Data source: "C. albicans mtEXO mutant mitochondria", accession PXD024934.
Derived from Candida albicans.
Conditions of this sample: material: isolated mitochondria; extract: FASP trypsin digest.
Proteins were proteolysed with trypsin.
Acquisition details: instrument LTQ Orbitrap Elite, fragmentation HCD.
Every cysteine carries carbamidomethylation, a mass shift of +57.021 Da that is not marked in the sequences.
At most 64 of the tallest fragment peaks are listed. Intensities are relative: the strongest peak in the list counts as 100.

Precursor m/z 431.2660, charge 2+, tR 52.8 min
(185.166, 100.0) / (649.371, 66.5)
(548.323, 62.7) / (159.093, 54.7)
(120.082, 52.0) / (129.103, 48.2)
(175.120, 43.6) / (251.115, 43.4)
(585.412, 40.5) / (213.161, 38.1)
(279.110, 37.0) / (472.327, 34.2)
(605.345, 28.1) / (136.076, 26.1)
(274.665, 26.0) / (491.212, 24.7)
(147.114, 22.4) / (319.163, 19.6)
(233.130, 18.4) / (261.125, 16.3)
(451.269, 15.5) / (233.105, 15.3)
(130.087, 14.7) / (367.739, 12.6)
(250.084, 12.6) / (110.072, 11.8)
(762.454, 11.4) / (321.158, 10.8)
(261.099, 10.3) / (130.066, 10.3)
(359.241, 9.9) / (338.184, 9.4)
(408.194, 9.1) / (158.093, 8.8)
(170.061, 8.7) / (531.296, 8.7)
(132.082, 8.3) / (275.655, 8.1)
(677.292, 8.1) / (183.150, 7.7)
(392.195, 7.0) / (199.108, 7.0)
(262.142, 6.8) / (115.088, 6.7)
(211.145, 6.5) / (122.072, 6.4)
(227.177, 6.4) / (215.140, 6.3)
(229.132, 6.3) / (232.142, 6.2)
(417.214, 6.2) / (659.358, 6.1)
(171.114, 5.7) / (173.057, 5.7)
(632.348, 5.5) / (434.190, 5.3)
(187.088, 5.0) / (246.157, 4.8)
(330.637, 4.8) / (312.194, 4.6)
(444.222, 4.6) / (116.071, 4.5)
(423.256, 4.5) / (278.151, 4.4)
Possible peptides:
  VITPLYR | 99%
Modified residues: none; Monoisotopic mass: 860.5120 Da; Mass error: +6.3 ppm; Intensity explained: 38%; Cleavages seen: 6 of 6; Species: Candida albicans; Order not shown by the fragments: none
Explained peaks: 175.120 y1, 338.184 y2, 451.269 y3, 548.323 y4, 274.665 y4++, 649.371 y5, 762.454 y6, 213.161 b2, 158.093 y1-NH3, 321.158 y2-NH3, 531.296 y4-NH3, 632.348 y5-NH3, 185.166 a2, 312.194 int(ITP), 136.076 imm Y